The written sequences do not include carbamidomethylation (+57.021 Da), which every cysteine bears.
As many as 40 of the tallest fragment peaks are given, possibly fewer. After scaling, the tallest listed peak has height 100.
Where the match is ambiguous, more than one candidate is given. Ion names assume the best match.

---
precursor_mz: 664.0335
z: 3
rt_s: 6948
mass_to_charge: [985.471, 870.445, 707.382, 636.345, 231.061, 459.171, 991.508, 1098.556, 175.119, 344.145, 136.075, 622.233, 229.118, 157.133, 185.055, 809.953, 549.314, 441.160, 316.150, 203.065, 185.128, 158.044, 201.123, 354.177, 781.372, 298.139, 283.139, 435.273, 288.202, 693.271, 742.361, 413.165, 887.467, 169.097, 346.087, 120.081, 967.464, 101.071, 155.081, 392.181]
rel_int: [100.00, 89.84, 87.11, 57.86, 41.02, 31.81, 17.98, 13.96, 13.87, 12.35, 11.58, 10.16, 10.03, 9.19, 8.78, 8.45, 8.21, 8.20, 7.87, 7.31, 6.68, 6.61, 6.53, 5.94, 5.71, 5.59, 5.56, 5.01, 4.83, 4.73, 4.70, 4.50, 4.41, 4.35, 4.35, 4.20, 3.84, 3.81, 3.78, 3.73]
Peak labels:
175.119 y1 +R
742.361 y6
809.953 y15++
283.139 b4-H2O
354.177 b5-H2O
101.071 a2
120.081 imm. F
Match: GAATAPALAGQLLLHAFPDR [60%]
Neutral mass: 1989.079 Da

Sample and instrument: Digest: trypsin. Fragmentation by HCD; spectra measured on Orbitrap Exploris 480.